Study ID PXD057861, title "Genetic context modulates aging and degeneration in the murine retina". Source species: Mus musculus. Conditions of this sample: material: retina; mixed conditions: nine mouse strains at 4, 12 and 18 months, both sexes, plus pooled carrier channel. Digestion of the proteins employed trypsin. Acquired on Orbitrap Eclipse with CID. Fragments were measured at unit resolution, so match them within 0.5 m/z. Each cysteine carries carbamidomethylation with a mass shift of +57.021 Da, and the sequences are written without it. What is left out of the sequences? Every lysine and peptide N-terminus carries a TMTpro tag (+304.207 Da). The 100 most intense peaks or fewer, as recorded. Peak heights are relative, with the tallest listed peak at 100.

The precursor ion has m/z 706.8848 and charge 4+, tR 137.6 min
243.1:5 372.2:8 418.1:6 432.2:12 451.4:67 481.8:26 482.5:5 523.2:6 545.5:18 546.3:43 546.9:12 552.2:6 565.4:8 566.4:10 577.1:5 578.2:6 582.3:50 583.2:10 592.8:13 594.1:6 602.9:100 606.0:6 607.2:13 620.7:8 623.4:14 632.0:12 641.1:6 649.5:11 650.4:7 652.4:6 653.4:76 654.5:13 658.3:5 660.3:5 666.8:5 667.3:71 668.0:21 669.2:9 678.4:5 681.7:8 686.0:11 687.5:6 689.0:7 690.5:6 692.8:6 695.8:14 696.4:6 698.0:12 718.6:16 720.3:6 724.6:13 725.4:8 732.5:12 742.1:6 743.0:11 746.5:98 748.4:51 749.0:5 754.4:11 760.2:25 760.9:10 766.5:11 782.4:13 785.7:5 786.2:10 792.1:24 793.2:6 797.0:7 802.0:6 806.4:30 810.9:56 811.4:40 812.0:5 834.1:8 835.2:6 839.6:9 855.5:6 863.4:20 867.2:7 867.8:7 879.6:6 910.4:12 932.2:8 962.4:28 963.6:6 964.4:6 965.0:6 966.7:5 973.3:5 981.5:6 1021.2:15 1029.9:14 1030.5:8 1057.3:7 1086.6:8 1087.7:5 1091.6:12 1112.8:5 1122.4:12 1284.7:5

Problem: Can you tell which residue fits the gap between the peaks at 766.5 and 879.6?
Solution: Spacing 113.1 -> leucine or isoleucine (L/I), residue mass 113.1.

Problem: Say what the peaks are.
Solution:
| m/z | ion |
|---|---|
| 451.4 | y1 +K |
| 582.3 | y2 +M |
| 653.4 | y3 +A |
| 766.5 | y4 +I |
| 879.6 | y5 +L |
| 545.5 | y7++ +PL |
| 746.5 | y11++ |
| 932.2 | y14++ +ELE |
| 981.5 | y15++ +V |
| 732.5 | b4 |
| 863.4 | b5 +M |
| 962.4 | b6 +V |
| 1091.6 | b7 +E |
| 546.3 | b7++ |
| 667.3 | b9++ +LE |
| 695.8 | b10++ +G |
| 760.2 | b11++ +E |
| 1029.9 | b16++ |
| 1086.6 | b17++ +I |
| 1122.4 | b18++ +A |
| 748.4 | y4-H2O |
| 1021.2 | b16-H2O++ |
| 602.9 | y8++ or b8++ |
| 810.9 | y12++ or b12++ |
| 583.2 | y2 M+1 |
| 654.5 | y3 M+1 |
| 963.6 | b6 M+1 |

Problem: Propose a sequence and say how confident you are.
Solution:
* CAPVMVELEGETDPLLIAMK, probability 99%

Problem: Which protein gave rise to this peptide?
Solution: DNA-directed RNA polymerases I, II, and III subunit RPABC2 (Polr2f, P61219), residues 76 to 95.

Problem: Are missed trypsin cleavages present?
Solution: It has none.

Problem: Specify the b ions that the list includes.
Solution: b4, b5, b6, b7, b9, b10, b11, b16, b17 and b18.